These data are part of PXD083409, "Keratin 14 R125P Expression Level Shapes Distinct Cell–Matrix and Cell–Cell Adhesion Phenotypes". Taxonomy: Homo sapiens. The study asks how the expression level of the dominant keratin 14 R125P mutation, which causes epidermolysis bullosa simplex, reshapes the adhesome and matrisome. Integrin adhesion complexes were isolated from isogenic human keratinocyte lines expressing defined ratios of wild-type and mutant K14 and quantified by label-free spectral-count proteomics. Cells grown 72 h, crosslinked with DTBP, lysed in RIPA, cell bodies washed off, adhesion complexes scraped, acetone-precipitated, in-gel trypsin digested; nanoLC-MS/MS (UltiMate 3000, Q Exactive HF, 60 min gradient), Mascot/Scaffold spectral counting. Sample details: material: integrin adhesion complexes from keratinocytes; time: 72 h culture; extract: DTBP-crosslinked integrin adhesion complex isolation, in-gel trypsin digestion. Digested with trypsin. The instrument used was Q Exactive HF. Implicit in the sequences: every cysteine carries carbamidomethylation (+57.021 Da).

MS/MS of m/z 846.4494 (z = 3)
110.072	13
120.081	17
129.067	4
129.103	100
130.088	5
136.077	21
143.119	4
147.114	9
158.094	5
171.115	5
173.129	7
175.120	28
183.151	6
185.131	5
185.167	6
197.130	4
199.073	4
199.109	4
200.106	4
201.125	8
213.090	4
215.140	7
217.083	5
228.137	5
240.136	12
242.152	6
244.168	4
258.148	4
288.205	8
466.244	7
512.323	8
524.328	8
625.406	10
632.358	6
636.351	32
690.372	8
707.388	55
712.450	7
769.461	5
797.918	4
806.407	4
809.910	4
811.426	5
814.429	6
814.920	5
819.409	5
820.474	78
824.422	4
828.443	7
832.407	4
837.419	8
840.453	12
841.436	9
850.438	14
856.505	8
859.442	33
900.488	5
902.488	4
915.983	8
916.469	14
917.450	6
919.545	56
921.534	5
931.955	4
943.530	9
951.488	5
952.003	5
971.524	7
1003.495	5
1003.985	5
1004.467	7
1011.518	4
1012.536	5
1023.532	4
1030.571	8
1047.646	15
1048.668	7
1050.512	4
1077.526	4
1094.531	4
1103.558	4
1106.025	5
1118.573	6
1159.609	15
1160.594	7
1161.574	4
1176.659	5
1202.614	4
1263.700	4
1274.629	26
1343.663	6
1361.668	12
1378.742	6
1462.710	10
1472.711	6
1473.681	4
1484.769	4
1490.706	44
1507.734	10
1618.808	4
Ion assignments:
mz,ion
820.47,y7
919.55,y8
707.39,y6
1490.71,b14
859.44,b16++
636.35,y5
175.12,y1
1274.63,b12
136.08,immonium Y
1047.65,y9
1159.61,b11
850.44,b16-H2O++
840.45,p-H2O+++
1361.67,b13
240.14,internal-EK-H2O
1462.71,a14
625.41,b5
841.44,y15++
943.53,b9
915.98,b17++
1030.57,b10
524.33,y9++
856.51,b8
512.32,b4
201.13,internal-LS
690.37,y6-NH3
173.13,internal-LS-CO
466.24,y3
712.45,b6
632.36,y11++
1472.71,b14-H2O
242.15,internal-IAG
1343.66,b13-H2O
1378.74,y12
171.12,internal-GL
158.09,y1-NH3
951.49,b18++
769.46,b7
1012.54,b10-H2O
185.13,internal-IA
217.08,internal-SE
797.92,y14++
258.15,internal-EK
809.91,b15++
1263.70,y11
1473.68,b14-NH3
199.07,internal-SE-H2O
129.07,internal-AG
143.12,internal-GL-CO
1618.81,b15
Best match: RILELSGSSSEDSEKVIAGLYQR 99%